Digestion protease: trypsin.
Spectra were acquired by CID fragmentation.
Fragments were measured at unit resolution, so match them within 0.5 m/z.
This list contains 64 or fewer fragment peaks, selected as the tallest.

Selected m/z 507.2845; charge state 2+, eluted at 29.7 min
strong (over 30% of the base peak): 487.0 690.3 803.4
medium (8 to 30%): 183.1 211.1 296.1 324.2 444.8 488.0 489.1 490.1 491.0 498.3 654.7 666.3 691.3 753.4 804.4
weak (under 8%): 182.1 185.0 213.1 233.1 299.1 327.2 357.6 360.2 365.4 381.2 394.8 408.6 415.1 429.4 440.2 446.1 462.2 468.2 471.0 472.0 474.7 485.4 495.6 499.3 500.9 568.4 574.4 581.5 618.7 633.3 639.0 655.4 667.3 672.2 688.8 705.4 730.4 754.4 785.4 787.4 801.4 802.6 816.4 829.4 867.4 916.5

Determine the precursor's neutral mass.
That works out to 1012.554 Da: (m/z − 1.00728) × 2.

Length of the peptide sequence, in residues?
Residues: 10.

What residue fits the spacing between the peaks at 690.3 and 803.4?
It works out to 113.1, which fits leucine or isoleucine (L/I) (residue mass 113.1).

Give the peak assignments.
ion	m/z
a2	183.1
b2	211.1
a3	296.1
b3	324.2
y3	360.2
b4	381.2
b5	468.2
parent-H2O 2+	498.3
y6	633.3
y7-H2O	672.2
y7	690.3
y7 M+1	691.3
y8-H2O	785.4
y8	803.4
y8 M+1	804.4
b9	867.4
y9	916.5

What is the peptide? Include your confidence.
{"PILGSADNVK": 0.99}